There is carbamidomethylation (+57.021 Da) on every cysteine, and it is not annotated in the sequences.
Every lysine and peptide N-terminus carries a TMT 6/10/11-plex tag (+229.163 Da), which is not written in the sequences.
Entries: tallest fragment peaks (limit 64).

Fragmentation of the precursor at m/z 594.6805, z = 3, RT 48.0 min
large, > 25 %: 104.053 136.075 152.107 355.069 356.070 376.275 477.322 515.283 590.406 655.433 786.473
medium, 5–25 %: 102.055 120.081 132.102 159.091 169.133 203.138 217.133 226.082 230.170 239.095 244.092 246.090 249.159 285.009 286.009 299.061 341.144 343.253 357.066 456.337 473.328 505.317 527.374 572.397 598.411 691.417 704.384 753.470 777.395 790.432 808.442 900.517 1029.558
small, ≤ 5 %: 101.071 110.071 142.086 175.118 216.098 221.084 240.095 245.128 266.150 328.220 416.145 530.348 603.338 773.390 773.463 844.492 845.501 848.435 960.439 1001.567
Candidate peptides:
#1 ILAAGMNEYLTK (0.99)
PTMs: only the fixed ones
Monoisotopic mass: 1781.0163 Da
Mass error: +1.9 ppm
Explained intensity: 61%
Cleavages seen: 11 of 11
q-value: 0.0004
Neutral mass: 1781.020 Da
Order not fixed by the main ion series: none
Fragment annotation:
m/z 376.275: y1+
m/z 477.322: y2+
m/z 590.406: y3+
m/z 753.470: y4+
m/z 343.253: b1+
m/z 456.337: b2+
m/z 527.374: b3+
m/z 598.411: b4+
m/z 655.433: b5+
m/z 786.473: b6+
m/z 900.517: b7+
m/z 1029.558: b8+
m/z 572.397: y3-H2O+
m/z 1001.567: a8+
m/z 216.098: NE-CO internal
m/z 226.082: NE-H2O internal
m/z 244.092: NE internal
m/z 246.090: MN internal
m/z 102.055: imm. E
m/z 104.053: imm. M
m/z 136.075: imm. Y
m/z 230.170: intact tag

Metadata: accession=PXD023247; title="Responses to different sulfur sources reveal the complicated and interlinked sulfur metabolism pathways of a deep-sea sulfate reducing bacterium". In terms of species, the sample is from Oceanidesulfovibrio marinus. Sample conditions: run type: fraction series; strain: CS1; material: cells. enzyme=trypsin. MS/MS on Q Exactive Plus, fragmentation by HCD.